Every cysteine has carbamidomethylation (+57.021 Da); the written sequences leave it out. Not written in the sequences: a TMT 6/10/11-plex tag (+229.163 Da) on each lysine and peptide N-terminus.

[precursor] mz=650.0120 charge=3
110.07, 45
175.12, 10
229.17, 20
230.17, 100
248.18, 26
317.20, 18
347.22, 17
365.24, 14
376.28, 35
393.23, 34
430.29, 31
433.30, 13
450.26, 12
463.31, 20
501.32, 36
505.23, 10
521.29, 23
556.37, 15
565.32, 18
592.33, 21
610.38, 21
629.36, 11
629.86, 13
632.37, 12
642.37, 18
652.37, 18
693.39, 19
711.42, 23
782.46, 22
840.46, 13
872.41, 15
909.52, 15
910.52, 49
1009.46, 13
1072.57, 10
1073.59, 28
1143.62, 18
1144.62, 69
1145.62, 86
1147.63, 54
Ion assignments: 175.12 = y1, 872.41 = y7, 1009.46 = y8, 505.23 = y8²⁺, 556.37 = b3, 347.22 = b4²⁺, 110.07 = Imm-H, 230.17 = whole tag
Call: VVQHFVHCIETHGR [90%]
Theoretical neutral mass: 1947.0100 Da
Mass error: +2.1 ppm
Explained intensity: 22%
Bond coverage: 5 of 13
Precursor neutral mass: 1947.014 Da

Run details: Origin (species): Rattus norvegicus. Experimental condition: material: adenohypophysis; multiplexed conditions: negative control and GnRH (gonadorelin) treated. The enzyme used for digestion was trypsin. Instrument and fragmentation method: Q Exactive HF, HCD.